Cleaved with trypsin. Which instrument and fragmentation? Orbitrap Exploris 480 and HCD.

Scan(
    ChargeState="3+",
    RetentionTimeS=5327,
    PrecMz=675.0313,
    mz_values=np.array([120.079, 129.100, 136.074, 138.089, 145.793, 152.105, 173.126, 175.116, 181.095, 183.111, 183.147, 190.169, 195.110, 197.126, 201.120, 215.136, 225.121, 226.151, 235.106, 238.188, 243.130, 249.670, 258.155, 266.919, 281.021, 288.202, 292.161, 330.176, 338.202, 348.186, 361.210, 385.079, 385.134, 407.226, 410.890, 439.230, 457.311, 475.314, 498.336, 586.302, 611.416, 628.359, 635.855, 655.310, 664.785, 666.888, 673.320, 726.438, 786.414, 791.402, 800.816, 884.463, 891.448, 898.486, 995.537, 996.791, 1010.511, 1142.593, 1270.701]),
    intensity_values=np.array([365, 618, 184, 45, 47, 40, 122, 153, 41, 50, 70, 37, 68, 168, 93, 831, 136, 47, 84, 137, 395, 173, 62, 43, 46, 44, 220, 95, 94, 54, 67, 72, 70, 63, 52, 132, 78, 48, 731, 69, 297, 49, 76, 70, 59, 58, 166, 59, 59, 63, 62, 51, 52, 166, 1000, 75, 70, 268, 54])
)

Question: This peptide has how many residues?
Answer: 17 amino acid residues.

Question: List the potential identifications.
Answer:
#1 ELLSFYKFPGDDIPIIR: very strong, 99%

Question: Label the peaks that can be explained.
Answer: 175.116 y(1); 288.202 y(2); 498.336 y(4); 249.670 y(4)++; 611.416 y(5); 726.438 y(6); 898.486 y(8); 995.537 y(9); 1142.593 y(10); 1270.701 y(11); 635.855 y(11)++; 243.130 b(2); 225.121 b(2)-H2O; 338.202 b(3)-H2O; 1010.511 b(8)-H2O; 215.136 a(2); 173.126 internal LS-CO; 183.111 internal LS-H2O; 201.120 internal LS; 235.106 internal SF; 292.161 internal YK; 330.176 internal LSF-H2O; 348.186 internal LSF; 439.230 internal FYK; 120.079 F immonium; 136.074 Y immonium

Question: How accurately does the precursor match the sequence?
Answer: -5.2 ppm, based on a calculated m/z of 675.0348.

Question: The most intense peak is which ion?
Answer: m/z 995.537 corresponds to y(9), i.e. the last 9 residues (PGDDIPIIR), charge 1+.

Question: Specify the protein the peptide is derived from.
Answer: Elongation factor Tu, mitochondrial (TUFA, Q9ZT91), residues 211 to 227 (shared; other genes: 3).